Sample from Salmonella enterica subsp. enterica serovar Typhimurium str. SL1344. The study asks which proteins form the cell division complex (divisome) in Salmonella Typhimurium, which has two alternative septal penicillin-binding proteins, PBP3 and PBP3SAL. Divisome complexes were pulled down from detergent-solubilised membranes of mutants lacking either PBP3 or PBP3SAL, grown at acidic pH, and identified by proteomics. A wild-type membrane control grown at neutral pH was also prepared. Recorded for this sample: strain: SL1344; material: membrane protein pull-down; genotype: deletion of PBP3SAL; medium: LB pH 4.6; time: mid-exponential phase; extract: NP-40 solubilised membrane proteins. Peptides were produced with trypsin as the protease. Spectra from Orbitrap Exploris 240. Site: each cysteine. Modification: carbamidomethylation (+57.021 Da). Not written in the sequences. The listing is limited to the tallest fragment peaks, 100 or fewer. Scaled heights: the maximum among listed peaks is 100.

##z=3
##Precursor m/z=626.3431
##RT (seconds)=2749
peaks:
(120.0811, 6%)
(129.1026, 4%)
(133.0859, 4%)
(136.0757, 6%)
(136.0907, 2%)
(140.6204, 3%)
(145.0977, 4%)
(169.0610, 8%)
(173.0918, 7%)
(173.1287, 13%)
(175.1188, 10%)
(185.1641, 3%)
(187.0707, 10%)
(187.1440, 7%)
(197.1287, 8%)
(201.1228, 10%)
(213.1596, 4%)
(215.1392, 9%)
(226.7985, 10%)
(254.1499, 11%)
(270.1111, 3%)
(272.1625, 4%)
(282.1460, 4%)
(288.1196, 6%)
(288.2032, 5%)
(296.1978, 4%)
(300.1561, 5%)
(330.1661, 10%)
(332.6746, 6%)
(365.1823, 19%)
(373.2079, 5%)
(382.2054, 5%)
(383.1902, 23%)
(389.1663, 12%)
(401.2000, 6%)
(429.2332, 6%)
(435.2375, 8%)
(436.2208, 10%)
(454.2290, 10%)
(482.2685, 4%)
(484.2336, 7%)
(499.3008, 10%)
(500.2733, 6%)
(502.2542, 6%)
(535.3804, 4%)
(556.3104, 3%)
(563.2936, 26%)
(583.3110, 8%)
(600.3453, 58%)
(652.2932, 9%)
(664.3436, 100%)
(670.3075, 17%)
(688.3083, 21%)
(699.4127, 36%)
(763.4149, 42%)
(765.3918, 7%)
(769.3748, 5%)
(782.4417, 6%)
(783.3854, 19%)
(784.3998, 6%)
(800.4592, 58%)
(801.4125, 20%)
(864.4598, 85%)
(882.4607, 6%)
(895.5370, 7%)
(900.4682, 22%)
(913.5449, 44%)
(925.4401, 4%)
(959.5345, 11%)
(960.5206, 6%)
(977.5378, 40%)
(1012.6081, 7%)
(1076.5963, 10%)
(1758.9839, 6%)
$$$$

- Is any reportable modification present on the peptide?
  Yes; oxidation on M15.

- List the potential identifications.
  EGITATDLVLTVTQM[Oxidation]LR
Estimated probability: 99%

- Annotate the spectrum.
  136.0907,y2-NH3^2
145.0977,internal-TA-CO
169.0610,b2-H2O
173.0918,internal-TA
173.1287,internal-TV-CO
175.1188,y1
185.1641,internal-LV-CO
187.0707,b2
187.1440,internal-IT-CO
197.1287,internal-IT-H2O
201.1228,internal-TV
213.1596,internal-LV
215.1392,internal-IT
272.1625,a3
282.1460,b3-H2O
288.1196,internal-ATD
288.2032,y2
300.1561,b3
330.1661,internal-TDL
332.6746,y5^2
373.2079,y6-H2O^2
382.2054,y6^2
383.1902,b4-H2O
389.1663,internal-TATD
401.2000,b4
429.2332,internal-TDLV
435.2375,y3
454.2290,b5-H2O
499.3008,y4-CH4SO
563.2936,y4
600.3453,y5-CH4SO
664.3436,y5
670.3075,b7-H2O
688.3083,b7
699.4127,y6-CH4SO
763.4149,y6
783.3854,b8-H2O
800.4592,y7-CH4SO
801.4125,b8
864.4598,y7
882.4607,b9-H2O
900.4682,b9
913.5449,y8-CH4SO
959.5345,y8-H2O
960.5206,y8-NH3
977.5378,y8
1012.6081,y9-CH4SO
1076.5963,y9

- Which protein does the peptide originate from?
  Aconitate hydratase A (acnA, Q8ZP52, Salmonella typhimurium), residues 260 to 276 (other genes whose proteins hold it: 7).

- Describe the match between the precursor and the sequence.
  The m/z calculates to 626.3398, so the error is +5.3 ppm.

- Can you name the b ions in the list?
  b2, b3, b4, b7, b8 and b9.

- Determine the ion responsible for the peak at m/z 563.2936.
  The peak at m/z 563.2936 is the ion y4, which here means the last 4 residues (QMLR), charge 1+.